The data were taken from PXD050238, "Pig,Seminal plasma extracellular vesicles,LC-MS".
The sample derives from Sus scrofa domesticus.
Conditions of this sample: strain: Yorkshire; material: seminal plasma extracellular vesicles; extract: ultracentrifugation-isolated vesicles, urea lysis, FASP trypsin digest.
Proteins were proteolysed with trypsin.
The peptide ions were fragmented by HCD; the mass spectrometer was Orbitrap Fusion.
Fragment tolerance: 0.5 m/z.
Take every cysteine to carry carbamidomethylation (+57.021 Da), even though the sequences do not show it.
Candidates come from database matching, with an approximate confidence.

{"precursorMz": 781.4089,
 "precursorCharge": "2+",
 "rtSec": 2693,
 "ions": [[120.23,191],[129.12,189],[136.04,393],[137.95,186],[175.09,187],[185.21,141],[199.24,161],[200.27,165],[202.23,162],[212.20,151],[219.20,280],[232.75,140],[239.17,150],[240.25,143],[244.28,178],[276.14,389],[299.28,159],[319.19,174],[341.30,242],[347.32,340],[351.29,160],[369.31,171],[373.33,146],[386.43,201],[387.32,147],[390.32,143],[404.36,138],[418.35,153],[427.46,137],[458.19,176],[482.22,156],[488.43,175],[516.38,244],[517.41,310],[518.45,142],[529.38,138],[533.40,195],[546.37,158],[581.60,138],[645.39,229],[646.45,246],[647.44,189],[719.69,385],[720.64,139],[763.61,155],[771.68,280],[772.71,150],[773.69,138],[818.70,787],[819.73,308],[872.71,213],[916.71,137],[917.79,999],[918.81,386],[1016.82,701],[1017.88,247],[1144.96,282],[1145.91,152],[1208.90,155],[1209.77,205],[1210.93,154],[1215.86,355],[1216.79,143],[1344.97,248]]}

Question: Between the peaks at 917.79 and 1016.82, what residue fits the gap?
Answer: The spacing comes out at 99.03. That corresponds to valine (V), residue mass 99.07.

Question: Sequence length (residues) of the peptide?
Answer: 16 residues in total.

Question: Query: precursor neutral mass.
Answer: 1560.803 Da = 2 × (m/z − 1.00728).

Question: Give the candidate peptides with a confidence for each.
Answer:
1. AM[Oxidation]GAAQVVVSDLSAAR (prob. 0.99)

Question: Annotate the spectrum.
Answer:
175.09 y(1)
219.20 b(2)
276.14 b(3)
299.28 y(3)-H2O
319.19 a(4)
347.32 b(4)
386.43 y(4)-H2O
390.32 a(5)
404.36 y(4)
418.35 b(5)
517.41 y(5)
529.38 b(6)-NH3
546.37 b(6)
645.39 b(7)
719.69 y(7)
720.64 y(7) isotope
818.70 y(8)
819.73 y(8) isotope
917.79 y(9)
918.81 y(9) isotope
1016.82 y(10)
1017.88 y(10) isotope
1144.96 y(11)
1145.91 y(11) isotope
1215.86 y(12)
1216.79 y(12) isotope

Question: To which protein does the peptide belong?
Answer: Sorbitol dehydrogenase (A0A480ZCT1), residues 212 to 227 (shared; other genes: 2).